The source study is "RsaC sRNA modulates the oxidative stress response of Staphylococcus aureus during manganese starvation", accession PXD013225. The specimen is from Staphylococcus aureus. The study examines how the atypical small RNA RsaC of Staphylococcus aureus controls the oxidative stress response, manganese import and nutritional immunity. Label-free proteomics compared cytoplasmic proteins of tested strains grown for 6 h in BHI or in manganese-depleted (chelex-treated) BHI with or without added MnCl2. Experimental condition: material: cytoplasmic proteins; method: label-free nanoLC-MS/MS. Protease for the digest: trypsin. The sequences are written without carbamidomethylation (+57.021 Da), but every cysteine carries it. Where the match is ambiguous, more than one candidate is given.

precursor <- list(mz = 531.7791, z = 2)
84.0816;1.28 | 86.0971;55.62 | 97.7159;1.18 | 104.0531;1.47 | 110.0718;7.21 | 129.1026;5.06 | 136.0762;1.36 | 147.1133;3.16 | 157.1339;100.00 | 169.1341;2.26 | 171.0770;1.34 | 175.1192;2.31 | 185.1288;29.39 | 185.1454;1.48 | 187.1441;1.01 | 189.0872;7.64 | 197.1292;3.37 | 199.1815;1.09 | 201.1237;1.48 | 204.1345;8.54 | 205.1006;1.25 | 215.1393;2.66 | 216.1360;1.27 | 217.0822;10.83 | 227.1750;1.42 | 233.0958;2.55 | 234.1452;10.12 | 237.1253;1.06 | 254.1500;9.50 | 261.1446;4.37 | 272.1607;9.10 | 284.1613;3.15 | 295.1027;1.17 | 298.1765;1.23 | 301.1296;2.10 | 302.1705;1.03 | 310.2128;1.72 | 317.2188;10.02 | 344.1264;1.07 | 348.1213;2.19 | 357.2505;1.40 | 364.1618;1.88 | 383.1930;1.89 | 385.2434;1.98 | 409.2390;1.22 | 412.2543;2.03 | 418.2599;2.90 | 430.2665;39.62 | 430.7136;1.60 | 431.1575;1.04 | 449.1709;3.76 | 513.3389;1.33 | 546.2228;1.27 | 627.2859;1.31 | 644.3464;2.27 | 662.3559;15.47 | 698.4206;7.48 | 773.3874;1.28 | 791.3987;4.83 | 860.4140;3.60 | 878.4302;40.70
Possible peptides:
  AISEMTPVSK | high
Mods: none
Precursor error: +0.9 ppm
Explained intensity: 84%
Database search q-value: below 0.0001
Taxon: Staphylococcus aureus
Order not fixed by the main ion series: A1-I2, M5-T6, P7-V8
Annotated peaks:
* 157.1339 = a2
* 86.0971 = immonium L/I
* 878.4302 = y8
* 430.2665 = y4
* 185.1288 = b2
* 662.3559 = y6
* 217.0822 = internal SE
* 234.1452 = y2
* 254.1500 = b3-18
* 272.1607 = b3
* 189.0872 = internal SE-28
* 129.1026 = y1-18
* 791.3987 = y7
* 449.1709 = internal SEMT
* 860.4140 = y8-18
* 197.1292 = internal PV
* 147.1133 = y1
* 284.1613 = internal PVS
* 233.0958 = internal MT
* 644.3464 = y6-18
* 169.1341 = internal PV-28
* 348.1213 = internal SEM
* 412.2543 = y4-18
* 383.1930 = b4-18
* 430.7136 = y8-18(2+)
* 201.1237 = internal IS
* 104.0531 = immonium M
* 773.3874 = y7-18
* 84.0816 = immonium K-17
* 216.1360 = y2-18
* 205.1006 = internal MT-28
* 298.1765 = internal TPV